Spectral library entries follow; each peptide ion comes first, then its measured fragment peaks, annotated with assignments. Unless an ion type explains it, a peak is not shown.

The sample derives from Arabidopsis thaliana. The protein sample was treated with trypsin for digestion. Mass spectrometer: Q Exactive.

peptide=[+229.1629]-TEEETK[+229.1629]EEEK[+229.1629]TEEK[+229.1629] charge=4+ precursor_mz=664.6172
230.170 [100] (whole tag)
331.218 [9] (b1)
376.276 [20] (y1)
432.265 [3] (a2)
487.308 [3] (y2-H2O)
505.321 [3] (y2)
589.300 [4] (b3)
718.344 [5] (b4)
735.409 [4] (y4)
819.402 [4] (b5)
Estimated probability: 0.99

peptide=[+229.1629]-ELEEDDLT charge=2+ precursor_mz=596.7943
230.170 [100] (whole tag)
331.216 [24] (a1)
359.212 [91] (b1)
472.298 [38] (b2)
601.338 [96] (b3)
960.435 [42] (b6)
Estimated probability: 0.90

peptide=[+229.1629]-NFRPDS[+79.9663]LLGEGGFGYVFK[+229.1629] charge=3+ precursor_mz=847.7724
120.081 [38] (immonium F)
136.076 [12] (immonium Y)
230.170 [100] (whole tag)
344.214 [8] (b1)
376.276 [62] (y1)
430.234 [43] (b5²⁺)
464.747 [35] (b6-H3PO4²⁺)
521.289 [7] (b7-H3PO4²⁺)
523.345 [58] (y2)
622.415 [19] (y3)
630.356 [17] (b3-NH3)
801.420 [7] (b13-H3PO4²⁺)
829.926 [12] (b14-H3PO4²⁺)
842.501 [11] (y5)
1658.870 [8] (b14-H3PO4)
Estimated probability: 0.99